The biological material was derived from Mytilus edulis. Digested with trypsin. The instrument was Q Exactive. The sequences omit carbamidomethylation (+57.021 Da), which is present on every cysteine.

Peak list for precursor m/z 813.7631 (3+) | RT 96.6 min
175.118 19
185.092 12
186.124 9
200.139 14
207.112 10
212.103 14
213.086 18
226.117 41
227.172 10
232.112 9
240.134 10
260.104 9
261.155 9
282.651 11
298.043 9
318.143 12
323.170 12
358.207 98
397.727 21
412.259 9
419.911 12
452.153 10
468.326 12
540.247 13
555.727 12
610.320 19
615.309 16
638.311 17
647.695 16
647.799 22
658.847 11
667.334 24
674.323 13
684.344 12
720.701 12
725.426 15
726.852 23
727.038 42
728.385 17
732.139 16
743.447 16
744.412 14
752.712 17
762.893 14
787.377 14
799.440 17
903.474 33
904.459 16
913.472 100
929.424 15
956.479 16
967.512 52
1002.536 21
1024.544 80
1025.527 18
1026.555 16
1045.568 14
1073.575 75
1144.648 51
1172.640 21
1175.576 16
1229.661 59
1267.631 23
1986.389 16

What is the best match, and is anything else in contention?
RVVITSSCVAVGWGPAALAADPNK (near certain, 99%)

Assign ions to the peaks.
y3 358.207, y11 1024.544, b10 1073.575, b12 1229.661, y10 967.512, a11 1144.648, internal GPA 226.117, b8 903.474, y13 1267.631, b11 1172.640, b9 1002.536, y8 799.440, y7 728.385, y6 615.309, b7 743.447, b7-H2O 725.426, b4 468.326, internal PAA 240.134, y2 261.155

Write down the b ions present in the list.
b4, b7, b8, b9, b10, b11 and b12.